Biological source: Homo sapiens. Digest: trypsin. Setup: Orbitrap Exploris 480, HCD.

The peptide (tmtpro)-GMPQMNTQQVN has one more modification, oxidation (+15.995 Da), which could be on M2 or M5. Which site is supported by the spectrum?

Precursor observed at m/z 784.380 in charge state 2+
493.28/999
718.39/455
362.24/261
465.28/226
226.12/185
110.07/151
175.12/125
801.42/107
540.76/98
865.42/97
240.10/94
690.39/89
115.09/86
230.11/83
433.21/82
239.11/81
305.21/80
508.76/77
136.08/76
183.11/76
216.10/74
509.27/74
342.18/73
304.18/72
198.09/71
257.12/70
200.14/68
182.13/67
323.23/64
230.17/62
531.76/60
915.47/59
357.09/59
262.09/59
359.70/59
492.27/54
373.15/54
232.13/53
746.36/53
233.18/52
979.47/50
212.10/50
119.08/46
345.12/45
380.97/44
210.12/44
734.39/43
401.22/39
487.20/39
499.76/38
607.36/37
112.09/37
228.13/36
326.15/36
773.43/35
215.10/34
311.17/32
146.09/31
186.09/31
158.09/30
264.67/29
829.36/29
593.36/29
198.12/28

The modification is on M5: (tmtpro)-GMPQM(ox)NTQQVN. b2 at 493.28 and b4 at 718.39 will fit M5 but will not fit M2.

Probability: 0.98
Ion assignments:
y2	232.13
b1	362.24
b2	493.28
b4	718.39
b5	865.42
b6	979.47
y2-NH3	215.10
y3-H2O	342.18
b5-CH4SO	801.42
b6-CH4SO	915.47
a2	465.28
a4	690.39
internal-PQM(ox)	373.15
internal-PQM(ox)N	487.20
tag ion	305.21